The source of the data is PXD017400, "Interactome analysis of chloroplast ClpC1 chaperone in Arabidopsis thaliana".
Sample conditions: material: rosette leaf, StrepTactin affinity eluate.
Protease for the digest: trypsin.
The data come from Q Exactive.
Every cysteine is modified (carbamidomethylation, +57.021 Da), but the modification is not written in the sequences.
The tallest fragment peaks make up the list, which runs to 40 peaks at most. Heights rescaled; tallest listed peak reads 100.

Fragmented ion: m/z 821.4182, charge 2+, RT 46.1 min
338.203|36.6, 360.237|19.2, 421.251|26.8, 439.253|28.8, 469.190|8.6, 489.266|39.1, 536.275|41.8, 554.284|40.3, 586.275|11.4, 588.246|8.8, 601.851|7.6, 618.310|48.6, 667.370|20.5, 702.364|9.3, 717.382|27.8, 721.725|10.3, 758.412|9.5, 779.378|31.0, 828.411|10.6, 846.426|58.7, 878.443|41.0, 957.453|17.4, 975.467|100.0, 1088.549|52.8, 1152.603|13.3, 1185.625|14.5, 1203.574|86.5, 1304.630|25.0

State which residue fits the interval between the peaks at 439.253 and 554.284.
The match is aspartate (D): gap 115.031, residue mass 115.027.

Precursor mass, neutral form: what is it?
Using (m/z − 1.00728) × 2, the mass is 1640.822 Da.

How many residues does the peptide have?
Residue count: 14.

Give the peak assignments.
489.266 is y4 | 618.310 is y5 +E | 717.382 is y6 +V | 846.426 is y7 +E | 975.467 is y8 +E | 1088.549 is y9 +L | 1203.574 is y10 +D | 1304.630 is y11 +T | 338.203 is b3 +[Gln->pyro-Glu]-QLL | 439.253 is b4 +T | 554.284 is b5 +D | 667.370 is b6 +L | 828.411 is y7-H2O | 957.453 is y8-H2O | 421.251 is b4-H2O | 536.275 is b5-H2O | 779.378 is b7-NH3

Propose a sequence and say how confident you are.
[Gln->pyro-Glu]-QLLTDLEEVEEVNK (near certain)

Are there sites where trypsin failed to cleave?
No missed sites.

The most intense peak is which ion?
The ion at m/z 975.467 is y8, corresponding to the last 8 residues (EEVEEVNK), charge 1+.

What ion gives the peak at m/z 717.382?
The annotation at m/z 717.382 is y6, which stands for the last 6 residues (VEEVNK), charge 1+.